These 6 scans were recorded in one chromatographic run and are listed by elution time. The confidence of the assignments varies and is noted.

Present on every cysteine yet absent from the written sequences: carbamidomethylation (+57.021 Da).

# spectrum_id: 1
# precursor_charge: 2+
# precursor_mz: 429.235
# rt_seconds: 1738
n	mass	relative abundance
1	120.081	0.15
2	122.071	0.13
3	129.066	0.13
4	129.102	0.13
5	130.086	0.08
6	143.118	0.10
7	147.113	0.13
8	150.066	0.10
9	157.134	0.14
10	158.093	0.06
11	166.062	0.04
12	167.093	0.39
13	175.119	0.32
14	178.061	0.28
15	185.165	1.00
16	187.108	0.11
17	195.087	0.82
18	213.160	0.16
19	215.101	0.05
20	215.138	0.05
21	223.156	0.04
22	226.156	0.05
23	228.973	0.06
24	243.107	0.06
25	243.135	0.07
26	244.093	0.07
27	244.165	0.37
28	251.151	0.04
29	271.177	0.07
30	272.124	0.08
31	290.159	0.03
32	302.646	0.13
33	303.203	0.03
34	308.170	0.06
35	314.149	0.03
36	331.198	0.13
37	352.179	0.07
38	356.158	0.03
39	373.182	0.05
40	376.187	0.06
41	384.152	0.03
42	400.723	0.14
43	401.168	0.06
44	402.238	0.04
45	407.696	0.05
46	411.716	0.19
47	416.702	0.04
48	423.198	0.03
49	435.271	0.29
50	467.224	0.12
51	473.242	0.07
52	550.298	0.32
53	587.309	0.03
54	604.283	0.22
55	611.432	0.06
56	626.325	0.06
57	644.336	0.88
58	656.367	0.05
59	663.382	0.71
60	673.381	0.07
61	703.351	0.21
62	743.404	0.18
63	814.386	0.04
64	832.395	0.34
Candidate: GHLDFIR (secure, 98%)
Mods: none
Fragment ions:
* 175.119 = y1 +R
* 435.271 = y3 +FI
* 550.298 = y4 +D
* 663.382 = y5 +L
* 400.723 = y6++ +H
* 195.087 = b2 +GH
* 308.170 = b3 +L
* 423.198 = b4 +D
* 158.093 = y1-NH3
* 271.177 = y2-NH3
* 290.159 = b3-H2O
* 167.093 = a2
* 376.187 = internal LDF
* 120.081 = F immonium

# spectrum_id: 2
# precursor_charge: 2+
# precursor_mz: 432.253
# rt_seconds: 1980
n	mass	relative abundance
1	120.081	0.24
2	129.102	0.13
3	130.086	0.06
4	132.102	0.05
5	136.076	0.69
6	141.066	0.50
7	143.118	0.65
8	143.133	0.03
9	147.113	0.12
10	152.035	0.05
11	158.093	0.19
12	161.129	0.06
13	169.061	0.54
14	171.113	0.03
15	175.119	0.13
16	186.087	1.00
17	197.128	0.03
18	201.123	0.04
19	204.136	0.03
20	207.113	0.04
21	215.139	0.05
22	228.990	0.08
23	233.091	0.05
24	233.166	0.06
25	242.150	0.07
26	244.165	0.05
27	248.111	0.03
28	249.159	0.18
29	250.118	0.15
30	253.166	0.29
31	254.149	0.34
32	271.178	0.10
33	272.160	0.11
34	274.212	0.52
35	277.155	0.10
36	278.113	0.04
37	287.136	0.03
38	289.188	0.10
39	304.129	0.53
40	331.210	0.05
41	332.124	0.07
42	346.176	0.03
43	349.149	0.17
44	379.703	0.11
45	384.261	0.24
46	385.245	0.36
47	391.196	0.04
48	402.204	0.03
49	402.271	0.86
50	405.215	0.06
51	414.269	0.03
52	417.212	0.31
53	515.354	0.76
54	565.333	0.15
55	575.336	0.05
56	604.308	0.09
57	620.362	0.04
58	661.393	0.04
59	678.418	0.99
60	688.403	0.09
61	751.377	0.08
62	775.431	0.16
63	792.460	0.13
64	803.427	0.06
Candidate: ANYLQK[Methyl]I (probable, 90%)
Mods: methylation on K6
Fragment ions:
* 132.102 = y1 +I
* 274.212 = y2 +K[Methyl]
* 402.271 = y3 +Q
* 515.354 = y4 +L
* 678.418 = y5 +Y
* 792.460 = y6 +N
* 186.087 = b2 +AN
* 349.149 = b3 +Y
* 384.261 = y3-H2O
* 385.245 = y3-NH3
* 661.393 = y5-NH3
* 775.431 = y6-NH3
* 169.061 = b2-NH3
* 332.124 = b3-NH3
* 158.093 = a2
* 242.150 = internal LQ
* 249.159 = internal YL-CO
* 250.118 = internal NY-CO
* 271.178 = internal QK[Methyl]
* 277.155 = internal YL
* 278.113 = internal NY
* 391.196 = internal NYL
* 405.215 = internal YLQ
* 136.076 = Y immonium

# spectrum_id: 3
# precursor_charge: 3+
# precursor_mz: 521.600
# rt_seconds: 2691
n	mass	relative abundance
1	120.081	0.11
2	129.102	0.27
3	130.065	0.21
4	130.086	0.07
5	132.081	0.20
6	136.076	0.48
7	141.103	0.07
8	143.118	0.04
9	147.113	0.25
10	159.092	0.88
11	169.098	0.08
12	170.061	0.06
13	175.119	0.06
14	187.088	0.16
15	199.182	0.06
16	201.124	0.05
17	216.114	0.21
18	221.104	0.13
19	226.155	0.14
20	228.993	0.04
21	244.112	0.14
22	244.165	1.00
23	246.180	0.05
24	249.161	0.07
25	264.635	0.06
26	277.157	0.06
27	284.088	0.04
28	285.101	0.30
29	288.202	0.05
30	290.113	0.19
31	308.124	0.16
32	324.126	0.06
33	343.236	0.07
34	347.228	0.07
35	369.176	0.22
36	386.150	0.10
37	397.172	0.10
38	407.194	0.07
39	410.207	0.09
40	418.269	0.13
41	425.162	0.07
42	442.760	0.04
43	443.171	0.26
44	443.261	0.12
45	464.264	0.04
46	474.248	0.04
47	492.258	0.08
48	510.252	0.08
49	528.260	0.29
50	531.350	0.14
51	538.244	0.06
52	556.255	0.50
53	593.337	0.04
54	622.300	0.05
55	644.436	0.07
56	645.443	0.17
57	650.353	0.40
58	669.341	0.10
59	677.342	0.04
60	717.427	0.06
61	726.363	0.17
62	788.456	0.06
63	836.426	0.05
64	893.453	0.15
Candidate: M[Oxidation]HTGIIGWGSYVPK via the M+1 peak (probable, 95%); else MH[Oxidation]TGIIGWGSYVPK via the M+1 peak (outside chance, 5%)
Mods: oxidation on M1
Fragment ions, taking the likeliest candidate:
* 147.113 = y1 +K
* 244.165 = y2 +P
* 343.236 = y3 +V
* 593.337 = y5 +SY
* 650.353 = y6 +G
* 836.426 = y7 +W
* 893.453 = y8 +G
* 285.101 = b2 +M[Oxidation]H
* 386.150 = b3 +T
* 443.171 = b4 +G
* 556.255 = b5 +I
* 669.341 = b6 +I
* 726.363 = b7 +G
* 129.102 = y1-H2O
* 130.086 = y1-NH3
* 226.155 = y2-H2O
* 410.207 = y7-NH3++
* 221.104 = b2-CH4SO
* 425.162 = b4-H2O
* 492.258 = b5-CH4SO
* 538.244 = b5-H2O
* 528.260 = a5
* 290.113 = internal GSY-H2O
* 308.124 = internal GSY
* 407.194 = internal GSYV
* 136.076 = Y immonium
* 159.092 = W immonium

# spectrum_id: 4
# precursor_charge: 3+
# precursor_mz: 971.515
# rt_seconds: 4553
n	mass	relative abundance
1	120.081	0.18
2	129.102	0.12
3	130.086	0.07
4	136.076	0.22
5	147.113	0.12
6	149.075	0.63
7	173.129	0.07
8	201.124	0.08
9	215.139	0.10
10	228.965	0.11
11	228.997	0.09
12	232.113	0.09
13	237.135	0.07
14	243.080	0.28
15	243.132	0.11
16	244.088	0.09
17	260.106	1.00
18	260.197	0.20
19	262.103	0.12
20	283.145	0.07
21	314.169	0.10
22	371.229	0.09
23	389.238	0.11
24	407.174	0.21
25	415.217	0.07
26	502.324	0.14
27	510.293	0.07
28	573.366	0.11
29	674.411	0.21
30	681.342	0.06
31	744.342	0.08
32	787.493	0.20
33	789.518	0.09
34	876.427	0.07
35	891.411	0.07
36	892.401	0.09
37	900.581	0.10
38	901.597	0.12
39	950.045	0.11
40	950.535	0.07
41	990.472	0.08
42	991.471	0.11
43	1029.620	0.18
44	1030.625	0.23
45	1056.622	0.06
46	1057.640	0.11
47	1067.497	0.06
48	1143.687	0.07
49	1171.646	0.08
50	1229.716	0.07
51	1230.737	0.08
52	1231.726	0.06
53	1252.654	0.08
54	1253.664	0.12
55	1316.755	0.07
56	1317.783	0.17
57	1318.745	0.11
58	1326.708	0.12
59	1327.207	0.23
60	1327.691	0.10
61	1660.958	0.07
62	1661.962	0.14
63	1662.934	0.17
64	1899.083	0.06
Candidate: MQFYDQSIHVGSSLSSIEILTALELK via the M+3 peak (probable, 85%)
Mods: none
Fragment ions:
* 147.113 = y1 +K
* 260.197 = y2 +L
* 389.238 = y3 +E
* 502.324 = y4 +L
* 573.366 = y5 +A
* 674.411 = y6 +T
* 787.493 = y7 +L
* 900.581 = y8 +I
* 1029.620 = y9 +E
* 1229.716 = y11 +SI
* 1316.755 = y12 +S
* 1660.958 = y16
* 260.106 = b2 +MQ
* 407.174 = b3 +F
* 129.102 = y1-H2O
* 130.086 = y1-NH3
* 371.229 = y3-H2O
* 243.080 = b2-NH3
* 232.113 = a2
* 173.129 = internal SI-CO
* 201.124 = internal SI
* 215.139 = internal LT
* 237.135 = internal HV
* 243.132 = internal IE
* 314.169 = internal ALE
* 415.217 = internal TALE
* 120.081 = F immonium
* 136.076 = Y immonium
* 1030.625 = y9 isotope
* 1661.962 = y16 isotope

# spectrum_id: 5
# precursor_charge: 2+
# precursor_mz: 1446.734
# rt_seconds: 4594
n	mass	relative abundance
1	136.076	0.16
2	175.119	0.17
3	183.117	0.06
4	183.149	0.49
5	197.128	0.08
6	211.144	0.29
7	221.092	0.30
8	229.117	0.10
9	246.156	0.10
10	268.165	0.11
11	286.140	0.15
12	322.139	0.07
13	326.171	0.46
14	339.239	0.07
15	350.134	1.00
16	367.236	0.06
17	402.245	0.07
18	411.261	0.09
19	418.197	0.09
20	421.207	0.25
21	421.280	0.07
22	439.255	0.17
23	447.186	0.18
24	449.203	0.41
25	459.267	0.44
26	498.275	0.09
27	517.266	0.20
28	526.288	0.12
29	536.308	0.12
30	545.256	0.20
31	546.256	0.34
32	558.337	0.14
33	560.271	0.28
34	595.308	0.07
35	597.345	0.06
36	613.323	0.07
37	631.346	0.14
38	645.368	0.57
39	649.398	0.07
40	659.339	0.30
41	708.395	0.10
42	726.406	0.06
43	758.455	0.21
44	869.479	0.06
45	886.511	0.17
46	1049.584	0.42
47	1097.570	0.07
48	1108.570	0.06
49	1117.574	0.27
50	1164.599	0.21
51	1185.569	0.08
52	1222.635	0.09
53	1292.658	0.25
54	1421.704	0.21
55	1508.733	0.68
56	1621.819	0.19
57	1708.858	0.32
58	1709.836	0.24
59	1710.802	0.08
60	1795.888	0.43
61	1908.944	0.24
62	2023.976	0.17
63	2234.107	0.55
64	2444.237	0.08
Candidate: none found

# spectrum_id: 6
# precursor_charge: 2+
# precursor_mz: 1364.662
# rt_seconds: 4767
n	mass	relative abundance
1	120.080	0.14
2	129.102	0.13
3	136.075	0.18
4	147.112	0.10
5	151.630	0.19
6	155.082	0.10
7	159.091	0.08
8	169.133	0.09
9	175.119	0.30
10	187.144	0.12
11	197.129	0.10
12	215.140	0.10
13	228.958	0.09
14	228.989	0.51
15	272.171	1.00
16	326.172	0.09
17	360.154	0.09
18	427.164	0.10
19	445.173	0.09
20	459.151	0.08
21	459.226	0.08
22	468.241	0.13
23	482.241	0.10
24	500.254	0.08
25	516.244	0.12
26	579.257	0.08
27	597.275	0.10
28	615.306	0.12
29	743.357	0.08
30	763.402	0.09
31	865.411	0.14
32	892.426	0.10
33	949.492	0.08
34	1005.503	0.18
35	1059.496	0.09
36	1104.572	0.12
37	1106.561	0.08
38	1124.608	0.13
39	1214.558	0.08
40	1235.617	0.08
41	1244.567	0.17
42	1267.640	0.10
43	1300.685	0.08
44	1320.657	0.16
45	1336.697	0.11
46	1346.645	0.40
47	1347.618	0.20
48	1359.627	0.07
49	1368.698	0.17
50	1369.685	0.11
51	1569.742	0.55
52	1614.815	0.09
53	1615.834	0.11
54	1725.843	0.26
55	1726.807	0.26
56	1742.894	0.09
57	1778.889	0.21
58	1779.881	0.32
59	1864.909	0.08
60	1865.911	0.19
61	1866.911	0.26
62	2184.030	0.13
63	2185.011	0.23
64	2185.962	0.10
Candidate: TIVDMSTISPSVSM[Oxidation]ELATQVFNAGGR via the M+1 peak (uncertain, 50%)
Fragment ions:
* 175.119 = y1 +R
* 949.492 = y9
* 1779.881 = y17
* 1866.911 = y18 +S
* 215.140 = b2 +TI
* 1778.889 = b17
* 197.129 = b2-H2O
* 187.144 = a2
* 120.080 = F immonium

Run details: Sample details: organism: Metallosphaera javensis; material: whole cells; treatment: none (host monoculture). Cleaved with trypsin. How were the spectra acquired? On Orbitrap Exploris 480, using HCD.